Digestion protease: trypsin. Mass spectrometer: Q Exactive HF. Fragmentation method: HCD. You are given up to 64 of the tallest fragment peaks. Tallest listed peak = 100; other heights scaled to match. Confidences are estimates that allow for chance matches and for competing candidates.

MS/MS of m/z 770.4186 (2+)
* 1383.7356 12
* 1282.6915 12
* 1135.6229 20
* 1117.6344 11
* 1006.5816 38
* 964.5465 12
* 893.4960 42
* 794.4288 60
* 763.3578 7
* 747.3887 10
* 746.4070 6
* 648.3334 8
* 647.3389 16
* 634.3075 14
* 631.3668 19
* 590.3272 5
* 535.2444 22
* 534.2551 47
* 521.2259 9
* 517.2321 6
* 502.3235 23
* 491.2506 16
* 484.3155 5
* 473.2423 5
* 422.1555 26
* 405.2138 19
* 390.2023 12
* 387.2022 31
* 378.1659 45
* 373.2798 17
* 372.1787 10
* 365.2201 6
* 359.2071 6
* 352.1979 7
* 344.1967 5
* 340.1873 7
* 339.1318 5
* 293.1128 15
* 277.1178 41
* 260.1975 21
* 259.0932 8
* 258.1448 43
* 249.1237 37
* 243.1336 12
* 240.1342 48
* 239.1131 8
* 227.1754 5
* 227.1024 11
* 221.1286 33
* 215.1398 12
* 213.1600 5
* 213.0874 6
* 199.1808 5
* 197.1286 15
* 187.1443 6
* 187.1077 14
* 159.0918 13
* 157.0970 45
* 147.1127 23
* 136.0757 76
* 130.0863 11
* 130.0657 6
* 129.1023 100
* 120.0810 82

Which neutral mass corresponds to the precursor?
1538.823 Da, found by subtracting 1.00728 from the m/z and multiplying the difference by 2.

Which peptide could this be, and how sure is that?
[Carbamyl]-ITFELVYEELLK (highly likely)

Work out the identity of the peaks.
y1 = 147.11, y2 = 260.20, y3 = 373.28, y4 = 502.32, y5 = 631.37, y6 = 794.43, y7 = 893.50, y8 = 1006.58, y9 = 1135.62, y10 = 1282.69, y11 = 1383.74, b1 = 157.10, b2 = 258.14, b3 = 405.21, b4 = 534.26, b5 = 647.34, b6 = 746.41, y1-17 = 130.09, y4-18 = 484.32, b2-18 = 240.13, b3-18 = 387.20, a1 = 129.10, internal-LL-28 = 199.18, internal-LV = 213.16, internal-EL-28 = 215.14, internal-TF-28 = 221.13, internal-LL = 227.18, internal-EL = 243.13, internal-TF = 249.12, internal-EE = 259.09, internal-FE = 277.12, internal-YE = 293.11, internal-EEL = 372.18, internal-TFE = 378.17, internal-FEL = 390.20, internal-YEE = 422.16, internal-TFEL = 491.25, internal-VYEE = 521.23, imm. F = 120.08, imm. Y = 136.08